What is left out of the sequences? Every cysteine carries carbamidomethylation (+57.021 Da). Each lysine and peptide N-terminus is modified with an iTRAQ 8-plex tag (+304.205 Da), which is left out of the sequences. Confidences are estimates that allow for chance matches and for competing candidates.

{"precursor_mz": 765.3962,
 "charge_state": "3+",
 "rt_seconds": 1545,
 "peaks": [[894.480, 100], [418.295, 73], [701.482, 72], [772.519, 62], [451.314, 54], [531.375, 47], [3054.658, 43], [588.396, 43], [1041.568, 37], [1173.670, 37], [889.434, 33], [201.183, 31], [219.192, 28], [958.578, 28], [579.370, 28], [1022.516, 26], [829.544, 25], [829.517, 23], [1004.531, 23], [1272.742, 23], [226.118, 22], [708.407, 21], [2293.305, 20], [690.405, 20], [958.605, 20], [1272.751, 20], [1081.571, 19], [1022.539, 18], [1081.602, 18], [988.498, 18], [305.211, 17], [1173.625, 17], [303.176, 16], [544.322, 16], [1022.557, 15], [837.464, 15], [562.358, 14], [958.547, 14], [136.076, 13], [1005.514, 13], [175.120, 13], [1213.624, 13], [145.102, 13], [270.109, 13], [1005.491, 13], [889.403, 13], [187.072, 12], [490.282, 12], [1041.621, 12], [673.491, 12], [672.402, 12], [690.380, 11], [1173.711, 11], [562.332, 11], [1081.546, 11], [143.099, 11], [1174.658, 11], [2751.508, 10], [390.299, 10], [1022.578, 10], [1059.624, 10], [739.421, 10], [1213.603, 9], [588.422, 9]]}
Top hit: ANLSIYDPQVTEDQIQR
P(correct): 0.90
PTMs: only the fixed ones | Formula: C92[13C]7H160N27[15N]O34 | Precursor error: -8.2 ppm | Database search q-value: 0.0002 | Taxon: Arachis hypogaea | Neutral mass: 2293.167 Da | Stretches of unproven order: A1-N2, L3-S4, I5-D7, P8-Q9, T11-D13, Q14-I15
Annotation:
175.120	y1
303.176	y2
544.322	y4
889.434	y7
988.498	y8
1213.624	y10
490.282	b2
690.405	b4
1081.571	b7
672.402	b4-H2O
136.076	imm. Y
305.211	tag ion

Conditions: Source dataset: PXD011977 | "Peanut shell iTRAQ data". The sample is from Arachis hypogaea. Sample conditions: run type: fraction series; material: shell; extract: high-pH reversed-phase peptide fraction; itraq channels: mixed treatment conditions. Digestion of the proteins employed trypsin. Source instrument: TripleTOF 5600.